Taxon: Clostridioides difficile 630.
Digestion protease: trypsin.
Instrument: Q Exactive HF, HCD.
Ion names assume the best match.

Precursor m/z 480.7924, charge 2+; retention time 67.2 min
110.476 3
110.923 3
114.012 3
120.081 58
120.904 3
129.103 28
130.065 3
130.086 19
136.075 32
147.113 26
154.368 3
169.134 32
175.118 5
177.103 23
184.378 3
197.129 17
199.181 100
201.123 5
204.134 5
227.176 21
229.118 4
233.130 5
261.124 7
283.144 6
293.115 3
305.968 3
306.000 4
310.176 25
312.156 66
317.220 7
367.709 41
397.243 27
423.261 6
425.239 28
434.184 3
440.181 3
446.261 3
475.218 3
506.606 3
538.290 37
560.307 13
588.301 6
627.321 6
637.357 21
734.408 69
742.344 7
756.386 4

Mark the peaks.
147.113 is y1 +K | 310.176 is y2 +Y | 423.261 is y3 +I | 538.290 is y4 +D | 637.357 is y5 +V | 734.408 is y6 +P | 367.709 is y6^2 | 227.176 is b2 +LL | 129.103 is y1-H2O | 130.086 is y1-NH3 | 199.181 is a2 | 169.134 is int. PV-CO | 197.129 is int. PV | 201.123 is int. DI-CO | 229.118 is int. DI | 312.156 is int. PVD | 425.239 is int. LPVD | 588.301 is int. PVDIY | 136.075 is Imm-Y

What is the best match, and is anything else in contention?
1. LLPVDIYK | near certain, 99%

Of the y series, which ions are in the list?
y1, y2, y3, y4, y5 and y6.

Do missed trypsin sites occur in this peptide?
No site was missed.

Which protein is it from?
DNA polymerase III PolC-type (polC, Q18BG8), residues 1346 to 1353.

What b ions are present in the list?
b2.